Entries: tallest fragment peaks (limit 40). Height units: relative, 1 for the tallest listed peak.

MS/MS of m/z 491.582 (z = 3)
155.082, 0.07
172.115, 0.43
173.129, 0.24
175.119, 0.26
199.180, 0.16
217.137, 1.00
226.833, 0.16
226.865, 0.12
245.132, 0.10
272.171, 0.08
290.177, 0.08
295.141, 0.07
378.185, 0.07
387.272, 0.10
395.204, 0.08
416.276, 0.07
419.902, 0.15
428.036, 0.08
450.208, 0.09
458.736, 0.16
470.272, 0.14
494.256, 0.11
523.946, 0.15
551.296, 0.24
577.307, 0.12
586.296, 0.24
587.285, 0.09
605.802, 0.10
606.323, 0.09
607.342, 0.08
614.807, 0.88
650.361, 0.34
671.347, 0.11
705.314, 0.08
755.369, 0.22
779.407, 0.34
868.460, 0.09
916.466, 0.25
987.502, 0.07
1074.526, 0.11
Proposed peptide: MIGPSAHEVGVGYR, 99%
Modifications: none; Elemental formula: C64H101N19O19S; Share of listed intensity explained: 60%; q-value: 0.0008; Source protein: Fe(3+) dicitrate transport protein FecA (fecA, P13036); Taxon: Escherichia coli; Termini: one end was not made by the enzyme
Explained peaks:
* 155.082 = internal-GP
* 175.119 = y1
* 217.137 = a2
* 245.132 = b2
* 395.204 = y3
* 458.736 = y8++
* 494.256 = y9++
* 551.296 = y5
* 586.296 = y11++
* 605.802 = y12-H2O++
* 614.807 = y12++
* 650.361 = y6
* 671.347 = y13++
* 779.407 = y7
* 916.466 = y8
* 987.502 = y9
* 1074.526 = y10

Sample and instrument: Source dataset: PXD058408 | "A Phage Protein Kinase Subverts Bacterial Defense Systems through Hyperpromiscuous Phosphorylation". The biological source of the sample is Escherichia coli. The study asks how the T7 phage kinase (T7K, gene 0.7) counteracts bacterial defences, using phosphoproteomics of E. coli infected with wild-type T7 and kinase mutants, other phages, or carrying defence systems. The design includes uninfected controls, kinase knockout and catalytic-dead T7 mutants, time courses, and three biological replicates per infection state. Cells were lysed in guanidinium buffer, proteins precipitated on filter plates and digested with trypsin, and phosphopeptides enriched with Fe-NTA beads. The sample: material: cells. The digesting enzyme was trypsin. MS2 fragmentation method: HCD.